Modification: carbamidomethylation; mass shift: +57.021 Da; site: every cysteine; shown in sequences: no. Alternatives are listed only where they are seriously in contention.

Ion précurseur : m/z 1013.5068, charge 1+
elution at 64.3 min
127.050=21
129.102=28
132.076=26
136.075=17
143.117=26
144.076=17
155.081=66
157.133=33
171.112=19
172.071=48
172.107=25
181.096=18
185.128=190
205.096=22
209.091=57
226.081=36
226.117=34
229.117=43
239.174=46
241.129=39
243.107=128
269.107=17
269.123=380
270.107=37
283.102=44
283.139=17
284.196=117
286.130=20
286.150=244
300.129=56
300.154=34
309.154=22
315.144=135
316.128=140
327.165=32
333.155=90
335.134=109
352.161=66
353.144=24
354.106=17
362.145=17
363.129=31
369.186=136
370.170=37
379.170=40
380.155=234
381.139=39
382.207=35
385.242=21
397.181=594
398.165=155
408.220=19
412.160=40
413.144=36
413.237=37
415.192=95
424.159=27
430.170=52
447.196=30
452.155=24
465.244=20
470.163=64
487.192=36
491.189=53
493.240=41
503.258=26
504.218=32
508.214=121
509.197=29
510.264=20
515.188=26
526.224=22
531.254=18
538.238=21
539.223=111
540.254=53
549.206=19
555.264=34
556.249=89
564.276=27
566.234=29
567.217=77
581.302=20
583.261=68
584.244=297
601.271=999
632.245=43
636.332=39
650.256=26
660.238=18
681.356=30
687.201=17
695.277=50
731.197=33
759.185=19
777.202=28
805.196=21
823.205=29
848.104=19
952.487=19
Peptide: IAVEPGNQW (99%)
Mods: none
Molecular formula: C46H68N12O14
Calculated mass: 1012.4978 Da
Error: +1.7 ppm
Matched intensity: 47%
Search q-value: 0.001
Residues the ladder does not order: I1-A2
Explained peaks: 157.13 is a2, 185.13 is b2, 205.10 is y1, 269.12 is internal-PGN, 284.20 is b3, 300.13 is internal-GNQ, 300.15 is internal-AVE, 315.14 is y2-H2O, 333.16 is y2, 385.24 is a4, 397.18 is internal-PGNQ, 398.17 is internal-EPGN, 413.24 is b4, 447.20 is y3, 487.19 is y4-NH3, 504.22 is y4, 584.24 is y5-NH3, 601.27 is y5, 681.36 is b7

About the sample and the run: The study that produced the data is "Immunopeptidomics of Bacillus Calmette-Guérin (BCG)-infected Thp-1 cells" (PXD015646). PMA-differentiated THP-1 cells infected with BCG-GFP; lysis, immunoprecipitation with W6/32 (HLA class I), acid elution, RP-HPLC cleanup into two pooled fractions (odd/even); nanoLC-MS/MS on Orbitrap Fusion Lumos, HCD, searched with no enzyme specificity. The sample: organism: Homo sapiens infected with Mycobacterium bovis BCG; strain: THP-1; material: macrophage-like cells (PMA-differentiated); treatment: infection with BCG-GFP; extract: HLA class I-bound peptides (W6/32 immunoprecipitation); fraction: pooled odd HPLC fractions. The peptides went into the measurement without being digested by a protease. Mass spectrometer used: Orbitrap Fusion Lumos.